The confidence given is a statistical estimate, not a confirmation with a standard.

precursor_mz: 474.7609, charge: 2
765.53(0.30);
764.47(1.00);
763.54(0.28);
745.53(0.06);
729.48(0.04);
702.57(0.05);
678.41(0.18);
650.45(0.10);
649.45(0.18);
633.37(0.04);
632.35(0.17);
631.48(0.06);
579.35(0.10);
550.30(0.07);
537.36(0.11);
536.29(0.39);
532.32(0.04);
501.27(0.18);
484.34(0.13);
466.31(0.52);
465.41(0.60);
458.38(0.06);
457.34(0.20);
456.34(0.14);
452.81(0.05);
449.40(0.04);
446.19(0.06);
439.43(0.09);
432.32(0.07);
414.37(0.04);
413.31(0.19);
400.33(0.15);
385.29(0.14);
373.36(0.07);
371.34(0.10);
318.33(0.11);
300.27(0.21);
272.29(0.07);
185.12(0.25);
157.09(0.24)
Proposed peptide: AIDIAFNGK
Probability correct: 99%
PTMs: none; Calculated monoisotopic mass: 947.5076 Da; Precursor mass error: -0.4 ppm; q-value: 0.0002
Peak assignments:
764.47 → y7
465.41 → y4
536.29 → y5
765.53 → y7 13C
185.12 → b2
157.09 → a2
300.27 → b3
413.31 → b4
649.45 → y6
385.29 → a4
456.34 → a5
484.34 → b5
318.33 → y3
537.36 → y5 13C
439.43 → y8++
272.29 → a3
745.53 → b7
631.48 → b6
414.37 → b4 13C

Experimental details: Species listed for the study: Bathymodiolus thermophilus and Bathymodiolus azoricus. Conditions of this sample: material: gill tissue. Proteolysis: trypsin. Fragment tolerance: 0.5 m/z.